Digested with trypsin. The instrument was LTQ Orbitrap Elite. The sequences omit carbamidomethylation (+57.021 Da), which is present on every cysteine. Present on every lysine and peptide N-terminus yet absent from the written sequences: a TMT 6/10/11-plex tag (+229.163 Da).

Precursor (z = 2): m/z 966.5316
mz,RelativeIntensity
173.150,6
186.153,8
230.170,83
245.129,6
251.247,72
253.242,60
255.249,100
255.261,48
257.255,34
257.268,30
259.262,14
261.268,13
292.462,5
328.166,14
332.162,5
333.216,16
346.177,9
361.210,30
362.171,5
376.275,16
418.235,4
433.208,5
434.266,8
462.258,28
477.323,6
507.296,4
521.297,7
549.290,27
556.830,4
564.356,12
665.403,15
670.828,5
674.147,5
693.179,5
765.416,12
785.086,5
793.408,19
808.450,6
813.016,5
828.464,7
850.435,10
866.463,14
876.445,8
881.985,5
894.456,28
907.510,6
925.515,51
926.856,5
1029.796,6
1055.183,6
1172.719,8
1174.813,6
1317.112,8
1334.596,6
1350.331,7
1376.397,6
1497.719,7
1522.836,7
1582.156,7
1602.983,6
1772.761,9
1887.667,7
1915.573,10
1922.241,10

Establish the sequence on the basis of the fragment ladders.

The precursor sits at m/z 966.5316 with charge 2+, so the neutral mass is 1931.049 Da.

Here is the y series, read from the C-terminus and starting from water plus a proton (19.018):
y1 376.275: +357.257 = K(+229.16)
y2 477.323: +101.048 = T
y3 564.356: +87.033 = S
y4 665.403: +101.047 = T
y5 828.464: +163.061 = Y
y6 925.515: +97.051 = P
From the last y ion to the intact peptide (MH+): 1006.54 = a gap (residues unknown)

Beginning at a proton (1.007), read the b ions from the N-terminus:
b1 361.210: +360.203 = M with the terminal +229.16
b2 462.258: +101.048 = T
b3 549.290: +87.032 = S
b5 793.408: +244.118 = possibly F + P, or L/I + M
b6 894.456: +101.048 = T

From b 894.456, y 925.515 and the neutral mass: 113.09 = L/I

That gives MTS{244.118}TLPYTSTK; these steps do not settle the rest. Read L as L or I.

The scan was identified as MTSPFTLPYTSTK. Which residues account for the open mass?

- PF: calculated 244.121, observed 244.118
Total: 1931.048 Da calculated, 1931.049 Da from the precursor.

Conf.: 99%
Annotation:
- 230.17: cleaved tag
- 328.17: internal-PFT-H2O
- 332.16: internal-SPF
- 333.22: a1+
- 346.18: internal-PFT
- 361.21: b1+
- 362.17: internal-PYT
- 376.28: y1+
- 433.21: internal-TSPF
- 434.27: a2+
- 462.26: b2+
- 477.32: y2+
- 521.30: a3+
- 549.29: b3+
- 564.36: y3+
- 665.40: y4+
- 765.42: a5+
- 793.41: b5+
- 828.46: y5+
- 866.46: a6+
- 876.45: b6-H2O+
- 894.46: b6+
- 907.51: y6-H2O+
- 925.52: y6+